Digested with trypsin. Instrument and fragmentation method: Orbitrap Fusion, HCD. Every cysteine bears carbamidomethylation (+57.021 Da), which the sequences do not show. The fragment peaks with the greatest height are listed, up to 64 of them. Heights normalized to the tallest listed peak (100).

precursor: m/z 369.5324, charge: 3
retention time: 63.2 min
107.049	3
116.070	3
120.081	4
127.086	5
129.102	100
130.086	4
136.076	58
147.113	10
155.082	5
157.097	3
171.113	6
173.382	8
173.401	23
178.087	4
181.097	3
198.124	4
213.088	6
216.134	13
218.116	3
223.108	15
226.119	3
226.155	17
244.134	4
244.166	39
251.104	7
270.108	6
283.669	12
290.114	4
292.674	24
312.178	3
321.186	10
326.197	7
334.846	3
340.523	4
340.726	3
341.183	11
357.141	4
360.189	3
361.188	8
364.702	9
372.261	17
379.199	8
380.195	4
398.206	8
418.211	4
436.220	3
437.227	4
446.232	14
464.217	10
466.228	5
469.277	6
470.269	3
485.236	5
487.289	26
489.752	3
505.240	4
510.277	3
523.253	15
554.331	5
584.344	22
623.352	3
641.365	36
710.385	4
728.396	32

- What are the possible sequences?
  1) SKYSGPDKPK (99%)

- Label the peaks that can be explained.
  int GP-CO 127.086 | y1-H2O+ 129.102 | y1-NH3+ 130.086 | immonium Y 136.076 | y1+ 147.113 | int GP 155.082 | b3-H2O++ 181.097 | b2-H2O+ 198.124 | int PD 213.088 | b2+ 216.134 | int YS-CO 223.108 | y2-H2O+ 226.155 | y2+ 244.166 | int YS 251.104 | int GPD 270.108 | y5-H2O++ 283.669 | y5++ 292.674 | y6-H2O++ 312.178 | y6++ 321.186 | y9+++ 340.523 | int PDK 341.183 | int SGPD 357.141 | b3-H2O+ 361.188 | y7++ 364.702 | y3+ 372.261 | b3+ 379.199 | int GPDK 398.206 | int KYSG 436.220 | y8-H2O++ 437.227 | y8++ 446.232 | b4+ 466.228 | y4-H2O+ 469.277 | y4+ 487.289 | b5-H2O+ 505.240 | y9++ 510.277 | b5+ 523.253 | y5+ 584.344 | y6-H2O+ 623.352 | y6+ 641.365 | y7-H2O+ 710.385 | y7+ 728.396